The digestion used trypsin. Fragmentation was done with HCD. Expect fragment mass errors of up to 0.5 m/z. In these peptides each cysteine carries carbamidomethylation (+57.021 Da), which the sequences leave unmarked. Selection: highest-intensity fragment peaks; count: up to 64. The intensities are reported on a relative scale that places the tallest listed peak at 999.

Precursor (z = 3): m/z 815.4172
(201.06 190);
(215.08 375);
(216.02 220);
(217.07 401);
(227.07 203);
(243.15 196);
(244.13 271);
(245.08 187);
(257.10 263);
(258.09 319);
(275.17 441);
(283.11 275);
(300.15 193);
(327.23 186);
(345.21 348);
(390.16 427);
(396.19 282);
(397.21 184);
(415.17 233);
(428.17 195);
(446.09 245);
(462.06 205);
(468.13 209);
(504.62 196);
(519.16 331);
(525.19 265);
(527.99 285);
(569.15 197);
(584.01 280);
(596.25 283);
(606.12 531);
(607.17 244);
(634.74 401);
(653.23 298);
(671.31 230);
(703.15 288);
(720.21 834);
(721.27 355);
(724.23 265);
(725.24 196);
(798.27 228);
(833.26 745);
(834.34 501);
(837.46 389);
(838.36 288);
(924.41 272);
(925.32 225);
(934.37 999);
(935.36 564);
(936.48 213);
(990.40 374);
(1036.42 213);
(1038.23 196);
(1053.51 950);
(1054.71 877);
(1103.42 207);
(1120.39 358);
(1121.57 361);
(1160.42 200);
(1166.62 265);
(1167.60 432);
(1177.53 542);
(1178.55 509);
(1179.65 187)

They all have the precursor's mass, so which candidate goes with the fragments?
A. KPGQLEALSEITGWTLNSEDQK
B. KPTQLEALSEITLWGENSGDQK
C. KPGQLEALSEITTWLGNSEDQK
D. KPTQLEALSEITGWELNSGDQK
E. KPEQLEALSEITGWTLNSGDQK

Choice A, KPGQLEALSEITGWTLNSEDQK.

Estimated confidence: near certain
Annotated peaks:
* 257.10 = y2-H2O
* 275.17 = y2
* 283.11 = b3
* 327.23 = b6++
* 390.16 = y3
* 519.16 = y4
* 584.01 = b11++
* 606.12 = y5
* 607.17 = y5 13C
* 634.74 = b12++
* 653.23 = b6
* 720.21 = y6
* 721.27 = y6 13C
* 724.23 = b7
* 833.26 = y7
* 834.34 = y7 13C
* 837.46 = b8
* 924.41 = b9
* 934.37 = y8
* 935.36 = y8 13C
* 1036.42 = b10-NH3
* 1053.51 = b10
* 1103.42 = y9-NH3
* 1120.39 = y9
* 1160.42 = y10-NH3
* 1166.62 = b11
* 1177.53 = y10
* 1178.55 = y10 13C